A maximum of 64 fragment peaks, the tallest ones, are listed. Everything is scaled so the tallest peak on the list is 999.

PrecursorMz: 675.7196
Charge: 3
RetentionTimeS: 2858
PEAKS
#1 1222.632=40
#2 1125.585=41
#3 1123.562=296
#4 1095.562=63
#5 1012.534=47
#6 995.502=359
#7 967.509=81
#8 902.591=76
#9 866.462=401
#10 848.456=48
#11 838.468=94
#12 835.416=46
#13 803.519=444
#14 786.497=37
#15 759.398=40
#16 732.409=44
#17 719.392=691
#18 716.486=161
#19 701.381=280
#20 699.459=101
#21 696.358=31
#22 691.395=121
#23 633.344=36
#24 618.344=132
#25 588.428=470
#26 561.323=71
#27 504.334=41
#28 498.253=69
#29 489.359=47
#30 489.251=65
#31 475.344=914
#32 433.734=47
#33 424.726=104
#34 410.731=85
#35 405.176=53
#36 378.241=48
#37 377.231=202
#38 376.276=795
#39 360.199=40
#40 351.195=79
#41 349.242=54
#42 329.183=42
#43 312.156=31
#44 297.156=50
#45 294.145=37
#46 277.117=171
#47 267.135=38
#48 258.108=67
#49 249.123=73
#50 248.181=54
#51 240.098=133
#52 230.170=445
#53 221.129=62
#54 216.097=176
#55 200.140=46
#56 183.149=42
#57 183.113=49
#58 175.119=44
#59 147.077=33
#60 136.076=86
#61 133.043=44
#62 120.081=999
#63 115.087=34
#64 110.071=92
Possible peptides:
1. [+229.1629]-FPSGTFEQVSQLVK[+229.1629] [confident, 99%]
Monoisotopic mass: 2024.1348 Da; Bond coverage: 11 of 13; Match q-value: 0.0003; Source protein: Vitamin D-binding protein (GC, P02774); Location: 52-65; Species: Homo sapiens; Order taken from the database: F1-S3
Explained peaks: 120.081 F immonium | 216.097 internal SQ | 221.129 internal TF-CO | 230.170 tag ion | 240.098 internal EQ-H2O | 249.123 internal TF | 258.108 internal EQ | 277.117 internal FE | 329.183 internal SQL | 349.242 a1 | 376.276 y1 | 405.176 internal FEQ | 475.344 y2 | 561.323 b3 | 588.428 y3 | 618.344 b4 | 691.395 a5 | 699.459 y4-NH3 | 701.381 b5-H2O | 716.486 y4 | 719.392 b5 | 786.497 y5-NH3 | 803.519 y5 | 838.468 a6 | 848.456 b6-H2O | 866.462 b6 | 902.591 y6 | 967.509 a7 | 995.502 b7 | 1095.562 a8 | 1123.562 b8 | 1222.632 b9

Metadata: The sample was sourced from Homo sapiens. Sample conditions: material: vitreous humor. Protease: trypsin. Fragmentation: HCD; instrument: Orbitrap Exploris 480.